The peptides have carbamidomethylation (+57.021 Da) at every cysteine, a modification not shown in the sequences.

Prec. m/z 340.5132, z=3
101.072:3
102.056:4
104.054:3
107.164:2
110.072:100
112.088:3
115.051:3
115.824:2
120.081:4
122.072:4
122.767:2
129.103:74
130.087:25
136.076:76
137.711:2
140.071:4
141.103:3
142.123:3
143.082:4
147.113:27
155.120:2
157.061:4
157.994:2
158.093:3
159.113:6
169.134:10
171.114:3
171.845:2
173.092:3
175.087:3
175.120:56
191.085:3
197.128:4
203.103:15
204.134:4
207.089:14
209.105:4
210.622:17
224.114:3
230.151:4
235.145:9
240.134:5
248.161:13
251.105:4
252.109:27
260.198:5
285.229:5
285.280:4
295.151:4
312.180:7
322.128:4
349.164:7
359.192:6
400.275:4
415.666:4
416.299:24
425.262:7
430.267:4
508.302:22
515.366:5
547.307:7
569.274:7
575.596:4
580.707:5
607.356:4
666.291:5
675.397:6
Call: HNPVM[Oxidation]LHR
Estimated confidence: 90%
Modifications: oxidation on M5 | Molecular formula: C43H70N16O11S | Mass error: +4.6 ppm | Bonds covered: 5 of 7 | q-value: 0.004 | From protein: Threonine--tRNA ligase (thrS, A0A0B7GZ01) | Protein positions: 449-456 | Neutral mass: 1018.518 Da
Peaks accounted for:
| m/z | ion |
|---|---|
| 175.12 | y1 |
| 312.18 | y2 |
| 425.26 | y3 |
| 252.11 | b2 |
| 349.16 | b3 |
| 175.09 | b3++ |
| 158.09 | y1-NH3 |
| 295.15 | y2-NH3 |
| 508.30 | y4-CH4SO |
| 224.11 | a2 |
| 104.05 | immonium M |
| 110.07 | immonium H |
| 112.09 | immonium R-NH3 |

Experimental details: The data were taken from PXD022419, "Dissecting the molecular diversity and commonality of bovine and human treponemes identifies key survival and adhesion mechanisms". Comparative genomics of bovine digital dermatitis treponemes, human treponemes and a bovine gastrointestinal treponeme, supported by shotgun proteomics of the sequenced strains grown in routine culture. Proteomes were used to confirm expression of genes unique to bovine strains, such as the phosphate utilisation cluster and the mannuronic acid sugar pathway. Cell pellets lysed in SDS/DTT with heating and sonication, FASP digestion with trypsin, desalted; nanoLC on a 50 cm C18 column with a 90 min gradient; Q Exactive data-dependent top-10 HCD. Conditions of this sample: material: cell pellet. Proteolysis was carried out with trypsin. Measurements were performed with Q Exactive as the instrument.